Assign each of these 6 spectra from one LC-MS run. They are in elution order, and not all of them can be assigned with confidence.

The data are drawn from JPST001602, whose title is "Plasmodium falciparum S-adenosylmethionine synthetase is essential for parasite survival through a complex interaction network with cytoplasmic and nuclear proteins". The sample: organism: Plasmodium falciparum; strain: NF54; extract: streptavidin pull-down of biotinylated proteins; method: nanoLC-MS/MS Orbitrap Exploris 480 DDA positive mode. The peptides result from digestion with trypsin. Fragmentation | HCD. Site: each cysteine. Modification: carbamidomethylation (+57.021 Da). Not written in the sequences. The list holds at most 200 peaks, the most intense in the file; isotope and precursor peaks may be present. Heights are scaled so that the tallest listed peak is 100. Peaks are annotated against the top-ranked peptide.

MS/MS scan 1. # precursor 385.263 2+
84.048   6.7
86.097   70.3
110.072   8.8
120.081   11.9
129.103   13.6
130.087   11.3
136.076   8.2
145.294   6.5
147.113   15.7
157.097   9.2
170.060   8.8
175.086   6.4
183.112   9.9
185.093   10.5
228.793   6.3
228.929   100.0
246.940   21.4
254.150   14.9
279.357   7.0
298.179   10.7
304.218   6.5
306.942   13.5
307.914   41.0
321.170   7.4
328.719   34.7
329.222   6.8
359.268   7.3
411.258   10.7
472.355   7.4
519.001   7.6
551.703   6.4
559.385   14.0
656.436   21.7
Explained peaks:
147.113	y1
359.268	y3
472.355	y4
559.385	y5
656.436	y6
328.719	y6^2
298.179	b3
411.258	b4
129.103	y1-H2O
130.087	y1-NH3
86.097	imm(L/I)
329.222	y6^2 13C
Putative peptide: LPSIIVK
Confidence: 99%
Lower-ranked matches: none
Modifications: none; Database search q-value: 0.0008; Measured neutral mass: 768.511 Da

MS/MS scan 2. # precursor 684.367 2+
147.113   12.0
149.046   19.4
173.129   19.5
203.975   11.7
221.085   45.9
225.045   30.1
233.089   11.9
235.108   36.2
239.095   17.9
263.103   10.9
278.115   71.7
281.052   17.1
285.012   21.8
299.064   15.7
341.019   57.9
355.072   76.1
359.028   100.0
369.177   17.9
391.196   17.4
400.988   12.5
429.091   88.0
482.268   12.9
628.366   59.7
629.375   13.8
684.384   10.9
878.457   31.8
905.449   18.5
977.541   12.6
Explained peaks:
147.113	y1
628.366	y6
878.457	y8
977.541	y9
278.115	b2
391.196	b3
369.177	int(PGVD)
629.375	y6 13C
Putative peptide: YNLVSYPGVDLK
Confidence: 90%
Lower-ranked matches: none
Modifications: none; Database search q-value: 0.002; Measured neutral mass: 1366.719 Da

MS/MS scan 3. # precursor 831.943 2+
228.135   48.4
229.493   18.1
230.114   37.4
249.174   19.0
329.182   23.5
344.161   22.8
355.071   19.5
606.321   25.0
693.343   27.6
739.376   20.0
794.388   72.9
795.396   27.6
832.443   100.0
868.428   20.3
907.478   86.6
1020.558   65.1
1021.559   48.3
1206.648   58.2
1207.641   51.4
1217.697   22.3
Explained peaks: none
Putative peptide: unidentified
Measured neutral mass: 1661.871 Da

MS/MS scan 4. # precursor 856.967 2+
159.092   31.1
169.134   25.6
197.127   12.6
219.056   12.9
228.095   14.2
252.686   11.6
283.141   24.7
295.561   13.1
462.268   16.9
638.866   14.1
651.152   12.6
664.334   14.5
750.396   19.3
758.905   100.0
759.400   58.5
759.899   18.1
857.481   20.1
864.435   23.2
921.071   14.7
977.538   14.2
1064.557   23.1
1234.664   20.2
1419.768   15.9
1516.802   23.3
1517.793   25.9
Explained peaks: none
Putative peptide: unidentified
Measured neutral mass: 1711.919 Da

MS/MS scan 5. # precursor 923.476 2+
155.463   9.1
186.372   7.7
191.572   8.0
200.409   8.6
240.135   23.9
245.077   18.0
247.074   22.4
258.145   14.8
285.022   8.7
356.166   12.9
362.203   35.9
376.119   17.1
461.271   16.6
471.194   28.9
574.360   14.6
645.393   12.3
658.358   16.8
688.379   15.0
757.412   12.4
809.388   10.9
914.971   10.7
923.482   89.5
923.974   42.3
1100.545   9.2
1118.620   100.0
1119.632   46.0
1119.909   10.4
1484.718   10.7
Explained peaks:
362.203	y3
461.271	y4
574.360	y5
645.393	y6
1118.620	y10
688.379	y12^2
356.166	b3
471.194	b4
1484.718	b13
258.145	y2-NH3
914.971	parent-NH3^2
245.077	int(DE)
247.074	int(MD)
376.119	int(MDE)
658.358	int(PQFTAL)
1119.632	y10 13C
Putative peptide: [Gln->pyro-Glu]-QLMDEKPQFTALVSQK
Confidence: 90%
Lower-ranked matches: none
Modifications: cyclisation to pyroglutamate on the N-terminus; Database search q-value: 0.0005; Measured neutral mass: 1844.937 Da

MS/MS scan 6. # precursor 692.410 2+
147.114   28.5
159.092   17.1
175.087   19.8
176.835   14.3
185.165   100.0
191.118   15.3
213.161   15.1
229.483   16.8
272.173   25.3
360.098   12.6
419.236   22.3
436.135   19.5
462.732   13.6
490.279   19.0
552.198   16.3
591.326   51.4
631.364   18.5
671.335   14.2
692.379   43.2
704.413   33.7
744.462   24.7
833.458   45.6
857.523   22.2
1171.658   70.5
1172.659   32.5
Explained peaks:
147.114	y1
631.364	y5
744.462	y6
857.523	y7
1171.658	y10
213.161	b2
185.165	a2
1172.659	y10 13C
Putative peptide: VIGQEIIIEEIK
Confidence: 90%
Lower-ranked matches: none
Modifications: none; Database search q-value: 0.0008; Measured neutral mass: 1382.805 Da